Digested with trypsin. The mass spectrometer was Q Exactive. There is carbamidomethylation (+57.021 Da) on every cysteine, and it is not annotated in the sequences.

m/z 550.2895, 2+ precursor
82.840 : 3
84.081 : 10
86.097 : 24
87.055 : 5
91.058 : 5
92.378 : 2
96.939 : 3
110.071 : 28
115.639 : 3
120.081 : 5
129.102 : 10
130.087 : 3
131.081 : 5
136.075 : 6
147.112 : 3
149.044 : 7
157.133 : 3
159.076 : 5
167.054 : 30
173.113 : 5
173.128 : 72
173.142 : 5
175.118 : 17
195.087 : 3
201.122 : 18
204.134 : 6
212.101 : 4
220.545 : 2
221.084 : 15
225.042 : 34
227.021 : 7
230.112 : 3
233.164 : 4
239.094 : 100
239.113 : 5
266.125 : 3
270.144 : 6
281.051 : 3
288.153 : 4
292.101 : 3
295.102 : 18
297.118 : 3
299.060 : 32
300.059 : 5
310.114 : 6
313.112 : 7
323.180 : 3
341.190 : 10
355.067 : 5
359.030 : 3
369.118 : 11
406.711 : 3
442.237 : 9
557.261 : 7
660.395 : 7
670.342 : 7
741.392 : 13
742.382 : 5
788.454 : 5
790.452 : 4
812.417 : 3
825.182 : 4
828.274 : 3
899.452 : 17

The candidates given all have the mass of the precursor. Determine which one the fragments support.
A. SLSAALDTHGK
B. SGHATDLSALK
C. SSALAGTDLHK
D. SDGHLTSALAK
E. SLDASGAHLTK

A

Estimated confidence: 99%
Ion assignments:
173.13  a2
110.07  immonium H
86.10  immonium L/I
201.12  b2
899.45  y9
741.39  y7
129.10  y1-H2O
341.19  y3
84.08  immonium K-NH3
442.24  y4
670.34  y6
557.26  y5
270.14  b3-H2O
204.13  y2
212.10  int SAA-H2O
288.15  b3
230.11  int SAA
812.42  y8
323.18  y3-H2O
130.09  y1-NH3
147.11  y1
406.71  y8++